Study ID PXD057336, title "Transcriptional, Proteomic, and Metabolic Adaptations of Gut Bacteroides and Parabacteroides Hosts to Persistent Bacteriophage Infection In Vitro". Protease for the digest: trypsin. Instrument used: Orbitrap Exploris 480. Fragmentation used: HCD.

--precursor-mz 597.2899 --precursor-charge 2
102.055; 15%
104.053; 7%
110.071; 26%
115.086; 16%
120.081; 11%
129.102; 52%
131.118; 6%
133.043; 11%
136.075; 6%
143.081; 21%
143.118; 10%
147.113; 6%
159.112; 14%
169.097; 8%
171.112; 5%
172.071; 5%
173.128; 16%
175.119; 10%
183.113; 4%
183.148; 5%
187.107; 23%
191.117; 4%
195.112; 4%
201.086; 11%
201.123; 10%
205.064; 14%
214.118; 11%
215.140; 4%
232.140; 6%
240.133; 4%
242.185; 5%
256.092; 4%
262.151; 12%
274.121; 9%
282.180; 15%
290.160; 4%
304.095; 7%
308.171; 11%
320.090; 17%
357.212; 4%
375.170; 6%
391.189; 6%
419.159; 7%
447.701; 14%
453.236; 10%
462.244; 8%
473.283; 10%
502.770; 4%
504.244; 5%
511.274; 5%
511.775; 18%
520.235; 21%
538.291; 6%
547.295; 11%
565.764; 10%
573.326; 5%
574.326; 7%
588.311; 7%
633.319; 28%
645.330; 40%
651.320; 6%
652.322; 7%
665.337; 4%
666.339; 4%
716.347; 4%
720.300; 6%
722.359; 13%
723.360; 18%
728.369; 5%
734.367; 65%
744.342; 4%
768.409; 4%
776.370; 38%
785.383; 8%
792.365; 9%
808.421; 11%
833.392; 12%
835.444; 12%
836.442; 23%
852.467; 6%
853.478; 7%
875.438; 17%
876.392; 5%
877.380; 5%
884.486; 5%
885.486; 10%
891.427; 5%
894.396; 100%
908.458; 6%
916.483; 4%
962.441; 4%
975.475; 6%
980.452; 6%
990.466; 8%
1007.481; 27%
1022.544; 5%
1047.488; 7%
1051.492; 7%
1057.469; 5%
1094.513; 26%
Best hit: VSIC(+57.02)TIEESR
P(correct): 90%
Modified residues: carbamidomethylation on C4; Chemical formula: C48H84N14O19S; Calculated monoisotopic mass: 1192.5758 Da; Precursor mass error: -8.8 ppm; Share of listed intensity explained: 35%; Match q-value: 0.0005; Observed mass: 1192.565 Da
Fragment assignments: 102.055 is imm E, 133.043 is imm C(cam), 159.112 is a2, 169.097 is b2-H2O, 175.119 is y1, 187.107 is b2, 262.151 is y2, 282.180 is b3-H2O, 375.170 is internal IC(+57.02)T, 391.189 is y3, 447.701 is y7++, 504.244 is y8++, 520.235 is y4, 633.319 is y5, 734.367 is y6, 785.383 is b7-H2O, 876.392 is y7-H2O, 894.396 is y7, 1007.481 is y8, 1094.513 is y9
Looks chimeric with: M(+15.99)GDVMGDLQGR (2+, m/z 597.76): 205.064 is b2, 232.140 is y2, 320.090 is b3, 419.159 is b4, 473.283 is y4, 588.311 is y5, 645.330 is y6, 776.370 is y7, 875.438 is y8, 990.466 is y9, 1047.488 is y10